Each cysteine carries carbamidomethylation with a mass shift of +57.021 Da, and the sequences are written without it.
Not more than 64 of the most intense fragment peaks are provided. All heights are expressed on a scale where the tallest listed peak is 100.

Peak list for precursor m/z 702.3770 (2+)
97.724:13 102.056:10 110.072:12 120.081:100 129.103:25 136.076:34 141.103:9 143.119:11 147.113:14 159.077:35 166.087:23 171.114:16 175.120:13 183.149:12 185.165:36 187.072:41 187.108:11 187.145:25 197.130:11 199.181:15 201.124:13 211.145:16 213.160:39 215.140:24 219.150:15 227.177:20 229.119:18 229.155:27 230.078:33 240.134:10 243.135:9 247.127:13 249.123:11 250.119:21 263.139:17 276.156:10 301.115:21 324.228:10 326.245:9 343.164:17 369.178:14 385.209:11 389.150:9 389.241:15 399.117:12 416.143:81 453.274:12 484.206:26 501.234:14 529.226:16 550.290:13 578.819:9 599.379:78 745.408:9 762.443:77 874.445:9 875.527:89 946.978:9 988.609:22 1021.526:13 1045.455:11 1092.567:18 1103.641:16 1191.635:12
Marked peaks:
ion	m/z
y1 +K	147.113
y2 +E	276.156
y3 +L	389.241
y5 +PL	599.379
y6 +Y	762.443
y7 +I	875.527
y8 +I	988.609
y9 +D	1103.641
b2 +DA	187.072
b3 +N	301.115
b4 +D	416.143
b5 +I	529.226
y1-H2O	129.103
b4-NH3	399.117
a2	159.077
a5	501.234
int PL-CO	183.149
int II-CO	199.181
int DI-CO	201.124
int PL	211.145
int LE-CO	215.140
int II	227.177
int DI	229.119
int ND	230.078
int LE	243.135
int PLL	324.228
int NDI	343.164
int PLLE	453.274
immonium E	102.056
immonium Y	136.076
Ranking:
* DANDIIYPLLEK 99%
Mods: none; Chemical formula: C64H102N14O21; Calculated monoisotopic mass: 1402.7344 Da; Precursor error: +3.6 ppm; Protein match: Lipase (NEMVEDRAFT_v1g218262, A7SVU2); Protein positions: 243-254

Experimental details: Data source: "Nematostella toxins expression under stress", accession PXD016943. Species of origin: Nematostella vectensis. Sample details: material: whole polyps (3 females pooled); strain: North Carolina population; treatment: control (20 °C, normal conditions). enzyme=trypsin. Mass spectrometer: Q Exactive. Fragmentation method: HCD.